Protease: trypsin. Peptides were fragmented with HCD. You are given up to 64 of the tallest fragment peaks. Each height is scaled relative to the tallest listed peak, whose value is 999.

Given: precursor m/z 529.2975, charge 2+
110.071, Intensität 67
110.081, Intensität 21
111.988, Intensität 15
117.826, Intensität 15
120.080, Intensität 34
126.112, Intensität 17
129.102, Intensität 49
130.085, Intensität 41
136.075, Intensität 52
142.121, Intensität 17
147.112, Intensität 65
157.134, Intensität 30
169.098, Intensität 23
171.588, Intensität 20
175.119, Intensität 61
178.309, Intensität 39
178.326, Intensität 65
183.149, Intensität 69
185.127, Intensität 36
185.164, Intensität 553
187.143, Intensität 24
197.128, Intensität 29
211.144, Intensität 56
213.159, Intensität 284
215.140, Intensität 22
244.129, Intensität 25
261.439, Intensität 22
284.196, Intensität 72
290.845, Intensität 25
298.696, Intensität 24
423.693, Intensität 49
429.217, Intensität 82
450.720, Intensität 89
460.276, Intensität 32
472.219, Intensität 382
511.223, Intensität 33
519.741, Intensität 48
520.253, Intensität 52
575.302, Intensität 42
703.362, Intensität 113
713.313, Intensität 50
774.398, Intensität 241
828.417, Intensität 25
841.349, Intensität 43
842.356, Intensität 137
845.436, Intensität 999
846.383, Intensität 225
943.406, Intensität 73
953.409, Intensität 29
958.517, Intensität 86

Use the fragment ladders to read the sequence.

Precursor m/z 529.2975 at 2+ works out to 1056.580 Da neutral mass.

In the y series, reading runs from the C-terminus and begins at water plus a proton (19.018):
y1 147.112: +128.094 = K
y(n) 460.276: +313.164 = a gap that this step does not resolve
y(n) 575.302: +115.026 = D
y(n) 703.362: +128.060 = Q
y(n) 774.398: +71.036 = A
y(n) 845.436: +71.038 = A
y(n) 958.517: +113.081 = L/I
Difference between MH+ and the last y ion: 99.07 = V

b series | from N-terminus | start H+ (1.007):
b2 213.159: +212.152 = maybe L/I + V; order not shown
b3 284.196: +71.037 = A

These steps get as far as VLAAQD<313.164>K, leaving the gaps open. Leu and Ile weigh the same, so both are written L.

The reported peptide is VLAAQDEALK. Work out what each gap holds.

313.164 Da is EAL, whose residues add up to 313.164.
The whole peptide comes to 1056.582 Da, against 1056.580 measured.

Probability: 0.99
Marked peaks:
| m/z | ion |
|---|---|
| 129.102 | y1-H2O+ |
| 130.085 | y1-NH3+ |
| 147.112 | y1+ |
| 157.134 | int(LA-CO) |
| 185.127 | int(LA) |
| 185.164 | a2+ |
| 213.159 | b2+ |
| 284.196 | b3+ |
| 460.276 | y4+ |
| 575.302 | y5+ |
| 703.362 | y6+ |
| 774.398 | y7+ |
| 828.417 | y8-NH3+ |
| 845.436 | y8+ |
| 958.517 | y9+ |